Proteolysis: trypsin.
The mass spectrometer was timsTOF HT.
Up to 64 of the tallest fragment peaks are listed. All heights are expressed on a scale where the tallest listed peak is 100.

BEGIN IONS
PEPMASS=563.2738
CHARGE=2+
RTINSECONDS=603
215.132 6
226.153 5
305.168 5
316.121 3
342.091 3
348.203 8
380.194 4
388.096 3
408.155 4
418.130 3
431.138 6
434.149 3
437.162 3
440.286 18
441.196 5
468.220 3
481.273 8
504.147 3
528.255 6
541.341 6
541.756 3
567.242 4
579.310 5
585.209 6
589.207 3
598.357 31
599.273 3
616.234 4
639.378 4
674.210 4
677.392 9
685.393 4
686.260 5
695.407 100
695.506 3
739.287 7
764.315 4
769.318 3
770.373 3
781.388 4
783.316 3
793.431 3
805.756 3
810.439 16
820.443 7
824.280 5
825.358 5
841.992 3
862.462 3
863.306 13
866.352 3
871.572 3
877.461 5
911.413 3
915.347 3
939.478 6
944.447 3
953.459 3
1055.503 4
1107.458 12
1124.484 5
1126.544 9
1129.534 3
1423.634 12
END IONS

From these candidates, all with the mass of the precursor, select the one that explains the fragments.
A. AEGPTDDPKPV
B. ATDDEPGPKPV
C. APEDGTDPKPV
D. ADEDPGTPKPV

Answer: D
For the b and y ions, the match counts are 4 for A, 5 for B, 4 for C and 12 for D.

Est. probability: 0.99
Fragment assignments:
  226.15 PK internal
  348.20 y7++
  431.14 b4
  440.29 y4
  481.27 PGTPK internal
  541.34 y5
  585.21 b6
  598.36 y6
  677.39 y7-H2O
  686.26 b7
  695.41 y7
  783.32 b8
  810.44 y8
  911.41 b9
  939.48 y9